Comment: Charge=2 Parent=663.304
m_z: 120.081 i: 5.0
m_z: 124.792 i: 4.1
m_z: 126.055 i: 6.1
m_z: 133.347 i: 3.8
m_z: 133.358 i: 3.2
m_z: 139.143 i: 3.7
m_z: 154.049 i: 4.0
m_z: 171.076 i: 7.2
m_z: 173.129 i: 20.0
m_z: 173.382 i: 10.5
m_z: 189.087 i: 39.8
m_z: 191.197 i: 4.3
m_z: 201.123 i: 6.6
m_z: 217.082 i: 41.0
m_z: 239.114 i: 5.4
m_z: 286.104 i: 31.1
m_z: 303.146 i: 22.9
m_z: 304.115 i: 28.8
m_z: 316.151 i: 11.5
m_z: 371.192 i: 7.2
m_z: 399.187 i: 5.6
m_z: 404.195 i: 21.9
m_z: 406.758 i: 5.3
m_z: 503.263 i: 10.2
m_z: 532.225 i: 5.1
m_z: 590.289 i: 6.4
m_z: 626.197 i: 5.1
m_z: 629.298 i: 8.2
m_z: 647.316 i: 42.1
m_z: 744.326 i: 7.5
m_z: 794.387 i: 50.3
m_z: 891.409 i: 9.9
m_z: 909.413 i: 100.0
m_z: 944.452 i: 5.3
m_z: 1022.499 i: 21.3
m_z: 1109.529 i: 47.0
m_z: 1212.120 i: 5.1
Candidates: {"SESIDFGSVTHF": 0.99}
Chemical formula: C59H84N14O21
Monoisotopic mass: 1324.5935 Da
Explained intensity: 85%
Bond coverage: 9 of 11
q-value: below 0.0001
Termini: one end was not made by the enzyme
Fragment ions: {"303.146": "y2", "404.195": "y3", "503.263": "y4", "590.289": "y5", "647.316": "y6", "794.387": "y7", "909.413": "y8", "1022.499": "y9", "1109.529": "y10", "217.082": "b2", "304.115": "b3", "532.225": "b5", "891.409": "y8-H2O", "286.104": "b3-H2O", "399.187": "b4-H2O", "189.087": "a2", "173.129": "SI-CO internal", "201.123": "SI internal", "239.114": "TH internal", "316.151": "SID internal", "120.081": "Imm-F"}

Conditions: Species: Ferrimicrobium acidiphilum DSM 19497. Sample conditions: strain: DSM 19497; material: cells. Protease used: trypsin. Acquisition: HCD on Orbitrap Fusion.